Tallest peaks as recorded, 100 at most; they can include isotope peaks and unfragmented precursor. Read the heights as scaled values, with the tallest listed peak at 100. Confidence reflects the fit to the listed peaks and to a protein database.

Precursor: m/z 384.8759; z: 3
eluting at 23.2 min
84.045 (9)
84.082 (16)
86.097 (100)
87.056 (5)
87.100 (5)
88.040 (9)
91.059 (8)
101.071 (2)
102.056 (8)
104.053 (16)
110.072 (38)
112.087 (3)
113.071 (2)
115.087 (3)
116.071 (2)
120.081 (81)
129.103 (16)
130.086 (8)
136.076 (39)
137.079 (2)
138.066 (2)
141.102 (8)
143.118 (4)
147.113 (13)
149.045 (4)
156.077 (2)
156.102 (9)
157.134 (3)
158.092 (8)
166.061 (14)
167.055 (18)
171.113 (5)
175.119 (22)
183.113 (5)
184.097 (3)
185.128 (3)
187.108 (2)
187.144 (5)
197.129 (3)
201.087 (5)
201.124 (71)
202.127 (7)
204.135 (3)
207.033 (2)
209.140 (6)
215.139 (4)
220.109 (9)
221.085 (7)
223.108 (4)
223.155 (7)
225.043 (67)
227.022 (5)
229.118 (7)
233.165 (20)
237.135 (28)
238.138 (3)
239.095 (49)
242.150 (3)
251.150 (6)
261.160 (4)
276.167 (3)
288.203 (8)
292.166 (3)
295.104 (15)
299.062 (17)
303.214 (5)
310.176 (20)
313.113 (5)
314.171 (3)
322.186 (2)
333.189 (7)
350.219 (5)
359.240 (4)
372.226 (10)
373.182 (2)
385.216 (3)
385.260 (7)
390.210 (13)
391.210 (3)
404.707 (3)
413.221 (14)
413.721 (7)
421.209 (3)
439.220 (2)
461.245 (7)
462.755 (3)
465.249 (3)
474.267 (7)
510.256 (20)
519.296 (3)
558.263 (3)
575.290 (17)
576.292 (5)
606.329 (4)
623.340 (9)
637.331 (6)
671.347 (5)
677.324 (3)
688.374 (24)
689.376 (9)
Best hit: DIVHINAGGTR
How sure: secure, 99%
Mods: none; Formula: C48H81N17O16; Theoretical neutral mass: 1151.6047 Da; Precursor error: +1.0 ppm; Matched intensity: 39%; Cleavages seen: 10 of 10; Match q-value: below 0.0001; Observed mass: 1151.606 Da; Order not shown by the fragments: none
Annotation:
86.097: immonium L/I
87.056: immonium N
87.100: immonium L/I 13C
88.040: a_1+
110.072: immonium H
112.087: immonium R-NH3
158.092: y_1-NH3+
175.119: y_1+
201.124: a_2+
202.127: a_2+ 13C
229.118: b_2+
276.167: y_2+
310.176: b_3-H2O+
333.189: y_3+
350.219: int. IVH
373.182: y_4-NH3+
390.210: y_4+
391.210: y_4+ 13C
404.707: y_8-NH3++
413.221: y_8++
413.721: y_8++ 13C
461.245: y_5+
462.755: y_9++
465.249: b_4+
519.296: y_10++
558.263: y_6-NH3+
575.290: y_6+
576.292: y_6+ 13C
671.347: y_7-NH3+
688.374: y_7+
689.376: y_7+ 13C

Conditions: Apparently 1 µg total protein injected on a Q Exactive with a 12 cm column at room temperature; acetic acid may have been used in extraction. For digestion, trypsin was used. Fragmentation method: HCD.